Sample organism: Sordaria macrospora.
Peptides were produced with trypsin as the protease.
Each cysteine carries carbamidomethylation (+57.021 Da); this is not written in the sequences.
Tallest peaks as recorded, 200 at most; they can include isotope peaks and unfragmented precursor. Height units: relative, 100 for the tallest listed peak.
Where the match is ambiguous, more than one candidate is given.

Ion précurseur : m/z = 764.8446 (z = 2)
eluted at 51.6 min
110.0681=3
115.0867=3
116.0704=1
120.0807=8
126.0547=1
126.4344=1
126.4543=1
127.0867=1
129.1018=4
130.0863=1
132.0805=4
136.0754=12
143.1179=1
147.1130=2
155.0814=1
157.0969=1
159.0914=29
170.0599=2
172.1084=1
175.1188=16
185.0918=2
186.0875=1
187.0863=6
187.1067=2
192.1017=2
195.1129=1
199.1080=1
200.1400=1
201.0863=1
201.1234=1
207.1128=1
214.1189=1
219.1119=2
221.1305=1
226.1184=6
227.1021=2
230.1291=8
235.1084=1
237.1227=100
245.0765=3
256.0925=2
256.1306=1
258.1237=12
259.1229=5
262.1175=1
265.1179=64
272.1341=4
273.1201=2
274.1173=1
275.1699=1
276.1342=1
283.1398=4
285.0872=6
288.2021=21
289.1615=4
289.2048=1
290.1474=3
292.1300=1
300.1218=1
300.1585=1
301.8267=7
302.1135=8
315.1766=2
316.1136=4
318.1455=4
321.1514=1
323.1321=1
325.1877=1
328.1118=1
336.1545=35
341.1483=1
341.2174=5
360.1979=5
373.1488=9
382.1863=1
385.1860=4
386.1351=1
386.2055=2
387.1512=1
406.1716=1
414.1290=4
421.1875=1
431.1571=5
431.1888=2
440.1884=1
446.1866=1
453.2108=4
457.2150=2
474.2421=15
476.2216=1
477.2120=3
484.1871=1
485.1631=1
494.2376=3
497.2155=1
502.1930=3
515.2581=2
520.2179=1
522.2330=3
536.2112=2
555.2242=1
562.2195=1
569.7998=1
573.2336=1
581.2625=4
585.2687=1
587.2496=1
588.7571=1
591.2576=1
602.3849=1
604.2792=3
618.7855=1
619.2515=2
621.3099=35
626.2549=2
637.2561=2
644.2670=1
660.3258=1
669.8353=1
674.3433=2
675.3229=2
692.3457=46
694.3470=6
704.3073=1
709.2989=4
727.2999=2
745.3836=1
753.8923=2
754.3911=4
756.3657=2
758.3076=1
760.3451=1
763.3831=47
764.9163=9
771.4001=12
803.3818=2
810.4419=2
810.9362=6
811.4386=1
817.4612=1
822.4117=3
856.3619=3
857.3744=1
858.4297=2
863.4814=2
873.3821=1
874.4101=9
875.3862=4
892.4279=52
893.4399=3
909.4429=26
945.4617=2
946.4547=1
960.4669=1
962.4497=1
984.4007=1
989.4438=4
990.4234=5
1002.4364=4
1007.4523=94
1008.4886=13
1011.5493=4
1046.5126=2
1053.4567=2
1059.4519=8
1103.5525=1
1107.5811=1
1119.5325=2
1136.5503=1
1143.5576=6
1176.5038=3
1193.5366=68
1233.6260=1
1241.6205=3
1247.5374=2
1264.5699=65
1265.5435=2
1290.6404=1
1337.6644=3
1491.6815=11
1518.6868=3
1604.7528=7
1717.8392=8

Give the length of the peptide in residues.
13 residues in total.

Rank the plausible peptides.
1. TYAWDEAAFNANR (high)

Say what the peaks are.
120.0807 -> F immonium, 136.0754 -> Y immonium, 159.0914 -> W immonium, 175.1188 -> y1, 186.0875 -> NA internal, 201.0863 -> EA internal, 207.1128 -> YA-CO internal, 219.1119 -> AF internal, 230.1291 -> AW-CO internal, 235.1084 -> YA internal, 237.1227 -> a2, 245.0765 -> DE internal, 258.1237 -> AW internal, 262.1175 -> FN internal, 265.1179 -> b2, 272.1341 -> y2-NH3, 274.1173 -> WD-CO internal, 289.1615 -> y2, 290.1474 -> AAF internal, 302.1135 -> WD internal, 316.1136 -> DEA internal, 318.1455 -> b3-H2O, 336.1545 -> b3, 360.1979 -> y3, 373.1488 -> AWD internal, 387.1512 -> DEAA internal, 421.1875 -> YAW internal, 431.1571 -> WDE internal, 457.2150 -> y4-NH3, 474.2421 -> y4, 494.2376 -> a4, 502.1930 -> AWDE internal, 522.2330 -> b4, 536.2112 -> YAWD internal, 588.7571 -> y10-NH3++, 604.2792 -> y5-NH3, 619.2515 -> b5-H2O, 621.3099 -> y5, 637.2561 -> b5, 675.3229 -> y6-NH3, 692.3457 -> y6, 874.4101 -> y8-H2O, 892.4279 -> y8, 989.4438 -> y9-H2O, 990.4234 -> y9-NH3, 1007.4523 -> y9, 1176.5038 -> y10-NH3, 1193.5366 -> y10, 1247.5374 -> y11-NH3, 1264.5699 -> y11

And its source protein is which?
UBA domain-containing protein (SMACR_07551, A0A8S8ZZB0), residues 51 to 63.

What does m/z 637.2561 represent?
The identity of the m/z 637.2561 peak is b5: the first 5 residues (TYAWD), charge 1+.